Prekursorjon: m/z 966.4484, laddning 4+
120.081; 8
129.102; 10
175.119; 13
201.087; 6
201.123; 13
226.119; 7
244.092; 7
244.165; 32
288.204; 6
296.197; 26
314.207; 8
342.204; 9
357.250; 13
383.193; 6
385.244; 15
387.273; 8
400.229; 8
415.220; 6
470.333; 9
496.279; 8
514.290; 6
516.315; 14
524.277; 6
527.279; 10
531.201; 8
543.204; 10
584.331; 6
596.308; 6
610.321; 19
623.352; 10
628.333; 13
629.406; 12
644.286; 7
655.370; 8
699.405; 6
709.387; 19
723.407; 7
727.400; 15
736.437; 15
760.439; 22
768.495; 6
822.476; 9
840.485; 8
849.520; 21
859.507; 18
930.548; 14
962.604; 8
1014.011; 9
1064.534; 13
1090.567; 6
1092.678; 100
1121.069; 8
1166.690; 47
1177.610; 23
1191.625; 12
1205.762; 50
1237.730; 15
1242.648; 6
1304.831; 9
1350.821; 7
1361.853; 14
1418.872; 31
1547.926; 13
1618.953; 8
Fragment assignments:
mz,ion
175.119,y1 +R
288.204,y2 +L
387.273,y3 +V
516.315,y4 +E
629.406,y5 +L
760.439,y6 +M
859.507,y7 +V
930.548,y8 +A
1191.625,y10 +SC[Propionamide]
596.308,y10^2
244.092,b3 +DGA
531.201,b6 +ESA
644.286,b7 +I
120.081,imm(F)
First choice: DGAESAILANC[Carbamidomethyl]HFDSVANSPGASDDAVSC[Propionamide]AVMLEVLR (about even, 40%)

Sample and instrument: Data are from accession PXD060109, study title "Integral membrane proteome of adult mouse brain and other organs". Taxonomy: Mus musculus. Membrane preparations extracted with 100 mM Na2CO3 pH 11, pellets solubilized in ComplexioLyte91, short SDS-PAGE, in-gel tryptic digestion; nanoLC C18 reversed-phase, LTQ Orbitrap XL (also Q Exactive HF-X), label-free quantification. Recorded for this sample: genotype: wild type; material: bladder; extract: integral membrane fraction (carbonate-extracted); time: adult. The digest was prepared with trypsin.